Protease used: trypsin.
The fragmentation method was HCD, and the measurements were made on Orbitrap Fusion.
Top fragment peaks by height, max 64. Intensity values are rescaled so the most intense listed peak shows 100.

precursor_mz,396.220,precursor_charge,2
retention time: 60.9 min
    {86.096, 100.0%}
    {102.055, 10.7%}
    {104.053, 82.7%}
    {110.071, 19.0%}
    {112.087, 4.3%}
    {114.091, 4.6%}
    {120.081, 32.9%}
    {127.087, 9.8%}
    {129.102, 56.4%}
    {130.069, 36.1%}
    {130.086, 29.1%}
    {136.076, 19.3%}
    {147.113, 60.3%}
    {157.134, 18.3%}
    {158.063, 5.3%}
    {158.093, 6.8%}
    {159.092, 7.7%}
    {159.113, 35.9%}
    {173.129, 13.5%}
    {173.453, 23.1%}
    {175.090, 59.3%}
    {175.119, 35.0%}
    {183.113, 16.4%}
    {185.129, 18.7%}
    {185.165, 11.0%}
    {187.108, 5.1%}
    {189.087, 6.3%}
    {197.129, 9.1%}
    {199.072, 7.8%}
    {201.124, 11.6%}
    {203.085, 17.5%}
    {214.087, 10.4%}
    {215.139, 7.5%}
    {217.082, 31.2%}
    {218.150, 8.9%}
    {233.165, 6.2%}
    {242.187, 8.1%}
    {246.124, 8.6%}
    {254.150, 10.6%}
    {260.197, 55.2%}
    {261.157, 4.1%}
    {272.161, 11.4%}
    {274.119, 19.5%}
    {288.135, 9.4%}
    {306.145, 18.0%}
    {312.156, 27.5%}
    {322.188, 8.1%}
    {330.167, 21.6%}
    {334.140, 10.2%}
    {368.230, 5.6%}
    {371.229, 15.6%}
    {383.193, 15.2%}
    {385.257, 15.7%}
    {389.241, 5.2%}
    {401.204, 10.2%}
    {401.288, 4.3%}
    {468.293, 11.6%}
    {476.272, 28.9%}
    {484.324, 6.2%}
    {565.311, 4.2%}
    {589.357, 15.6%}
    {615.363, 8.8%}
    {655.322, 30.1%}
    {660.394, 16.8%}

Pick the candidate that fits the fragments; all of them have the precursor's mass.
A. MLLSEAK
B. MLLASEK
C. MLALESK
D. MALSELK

Answer: D (MALSELK). Matched b and y fragment ions: 3 for A, 2 for B, 3 for C and 7 for D.

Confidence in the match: 99%
Marked peaks:
* 86.096 = immonium L/I
* 102.055 = immonium E
* 104.053 = immonium M
* 129.102 = y1-H2O
* 130.086 = y1-NH3
* 147.113 = y1
* 175.090 = a2
* 203.085 = b2
* 242.187 = y2-H2O
* 254.150 = internal ALS-H2O
* 260.197 = y2
* 272.161 = internal ALS
* 312.156 = internal LSE-H2O
* 322.188 = y6-NH3²⁺
* 330.167 = internal LSE
* 371.229 = y3-H2O
* 389.241 = y3
* 401.204 = internal ALSE
* 476.272 = y4
* 589.357 = y5
* 660.394 = y6